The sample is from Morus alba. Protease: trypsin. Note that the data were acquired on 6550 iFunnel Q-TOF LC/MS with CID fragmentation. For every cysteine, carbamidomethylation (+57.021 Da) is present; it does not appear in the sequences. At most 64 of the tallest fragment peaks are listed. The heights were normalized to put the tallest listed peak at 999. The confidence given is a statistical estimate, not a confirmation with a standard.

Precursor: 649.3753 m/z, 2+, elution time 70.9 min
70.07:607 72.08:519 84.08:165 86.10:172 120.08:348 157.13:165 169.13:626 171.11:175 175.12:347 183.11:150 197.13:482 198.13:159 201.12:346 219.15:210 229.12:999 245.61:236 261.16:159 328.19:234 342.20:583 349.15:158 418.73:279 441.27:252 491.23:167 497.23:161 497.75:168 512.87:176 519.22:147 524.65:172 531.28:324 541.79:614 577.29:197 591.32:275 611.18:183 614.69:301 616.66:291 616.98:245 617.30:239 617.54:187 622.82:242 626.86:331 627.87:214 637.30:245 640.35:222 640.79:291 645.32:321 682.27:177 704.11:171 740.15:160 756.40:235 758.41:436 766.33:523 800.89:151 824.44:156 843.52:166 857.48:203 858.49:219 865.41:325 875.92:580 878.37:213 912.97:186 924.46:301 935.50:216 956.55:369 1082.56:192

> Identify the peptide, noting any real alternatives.
VEIVVLNADGIR 99%

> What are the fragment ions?
| m/z | ion |
|---|---|
| 72.08 | imm V |
| 86.10 | imm L/I |
| 175.12 | y1 |
| 201.12 | a2 |
| 229.12 | b2 |
| 328.19 | y3-NH3 |
| 342.20 | b3 |
| 441.27 | b4 |
| 531.28 | y5 |
| 591.32 | y11-NH3^2 |
| 645.32 | y6 |
| 758.41 | y7 |
| 857.48 | y8 |
| 858.49 | y8 13C |
| 935.50 | b9-H2O |
| 956.55 | y9 |

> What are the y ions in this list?
y1, y5, y6, y7, y8 and y9.

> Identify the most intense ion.
You are looking at b2 at m/z 229.12, which corresponds to the first 2 residues (VE), charge 1+.